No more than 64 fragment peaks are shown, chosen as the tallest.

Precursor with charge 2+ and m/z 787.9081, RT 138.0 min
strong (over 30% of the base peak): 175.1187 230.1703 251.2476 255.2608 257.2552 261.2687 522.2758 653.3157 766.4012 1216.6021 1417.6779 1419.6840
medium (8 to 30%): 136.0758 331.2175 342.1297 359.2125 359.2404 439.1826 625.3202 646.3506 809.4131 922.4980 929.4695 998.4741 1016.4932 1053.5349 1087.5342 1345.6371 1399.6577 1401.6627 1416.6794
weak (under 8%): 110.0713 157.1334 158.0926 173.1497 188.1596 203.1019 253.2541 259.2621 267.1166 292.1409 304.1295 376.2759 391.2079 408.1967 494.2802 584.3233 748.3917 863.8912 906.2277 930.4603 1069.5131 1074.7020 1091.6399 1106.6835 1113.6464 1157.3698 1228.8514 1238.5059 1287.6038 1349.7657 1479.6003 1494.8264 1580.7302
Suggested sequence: [TMT6plex]-EYMIYSAEALR
How sure: firm, 99%
PTMs: a TMT 6/10/11-plex tag on the N-terminus; Elemental formula: C68[13C]4H112N15[15N]O21S; Calculated mass: 1573.8013 Da; Precursor mass error: +0.2 ppm; Bonds covered: 10 of 10; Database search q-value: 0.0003; From protein: Ubiquinol-cytochrome c reductase core subunit 2 (MGAL_10B022994, A0A8B6BL03); Protein positions: 116-126; Species: Mytilus galloprovincialis; Precursor neutral mass: 1573.802 Da; Stretches of unproven order: none
Marked peaks: 175.12 (y1); 359.24 (y3); 646.35 (y6); 809.41 (y7); 922.50 (y8); 1053.53 (y9); 1216.60 (y10); 359.21 (b1); 522.28 (b2); 653.32 (b3); 766.40 (b4); 929.47 (b5); 1016.49 (b6); 1087.53 (b7); 1287.60 (b9); 158.09 (y1-NH3); 748.39 (b4-H2O); 1069.51 (b7-H2O); 331.22 (a1); 494.28 (a2); 625.32 (a3); 408.20 (int(YMI)); 136.08 (immonium Y); 230.17 (whole tag)

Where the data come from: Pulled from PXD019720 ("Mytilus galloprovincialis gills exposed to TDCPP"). The sample under study is from Mytilus galloprovincialis. The sample: run type: fraction series; material: gills; mixed conditions: control, solvent control (acetone) and TDCPP 10 µg/L at 7 and 28 days; extract: high pH reversed-phase peptide fraction; fraction: fraction 4. Peptides were generated by digestion with trypsin. Run on LTQ Orbitrap Elite.